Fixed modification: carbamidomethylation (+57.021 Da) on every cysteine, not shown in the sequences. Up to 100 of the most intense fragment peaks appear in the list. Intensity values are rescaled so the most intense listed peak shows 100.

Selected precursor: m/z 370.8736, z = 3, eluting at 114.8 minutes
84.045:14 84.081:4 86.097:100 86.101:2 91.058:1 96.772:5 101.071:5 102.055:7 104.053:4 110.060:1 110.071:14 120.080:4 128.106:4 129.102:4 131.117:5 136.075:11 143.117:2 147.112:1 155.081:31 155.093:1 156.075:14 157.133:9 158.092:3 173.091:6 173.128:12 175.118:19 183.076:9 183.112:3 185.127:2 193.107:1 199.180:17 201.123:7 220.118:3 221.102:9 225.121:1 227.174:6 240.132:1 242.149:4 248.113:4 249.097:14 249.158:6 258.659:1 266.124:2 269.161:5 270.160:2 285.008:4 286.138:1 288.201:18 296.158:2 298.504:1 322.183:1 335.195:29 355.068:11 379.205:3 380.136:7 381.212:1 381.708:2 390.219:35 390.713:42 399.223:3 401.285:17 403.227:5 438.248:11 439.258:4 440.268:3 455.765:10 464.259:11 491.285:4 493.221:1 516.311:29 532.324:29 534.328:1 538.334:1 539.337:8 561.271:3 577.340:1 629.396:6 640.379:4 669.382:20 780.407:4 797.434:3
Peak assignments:
m/z 175.118: y1+
m/z 288.201: y2+
m/z 401.285: y3+
m/z 532.324: y4+
m/z 669.382: y5+
m/z 335.195: y5++
m/z 797.434: y6+
m/z 399.223: y6++
m/z 455.765: y7++
m/z 491.285: y8++
m/z 158.092: y1-NH3+
m/z 780.407: y6-NH3+
m/z 390.713: y6-NH3++
m/z 183.076: b2-H2O+
m/z 296.158: b3-H2O+
m/z 561.271: b5-H2O+
m/z 102.055: a1+
m/z 173.091: a2+
m/z 157.133: int(AL-CO)
m/z 185.127: int(AL)
m/z 199.180: int(II-CO)
m/z 227.174: int(II)
m/z 242.149: int(LQ)
m/z 266.124: int(QH)
m/z 379.205: int(LQH)
m/z 84.045: Imm-E-H2O
m/z 86.097: Imm-L/I
m/z 101.071: Imm-Q
m/z 104.053: Imm-M
m/z 110.071: Imm-H
Call: EALQHMIIR (prob. 0.99)
Chemical formula: C48H83N15O13S
Monoisotopic mass: 1109.6015 Da
Error: -2.3 ppm
Explained intensity: 57%
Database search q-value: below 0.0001
Precursor neutral mass: 1109.599 Da
Residues whose order the peaks leave open: none

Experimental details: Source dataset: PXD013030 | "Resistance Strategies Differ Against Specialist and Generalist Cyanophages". The sample: organism: Synechococcus; treatment: cyanophage infection. The sample was digested using trypsin. Peptides were fragmented with HCD and the spectra were recorded on Q Exactive.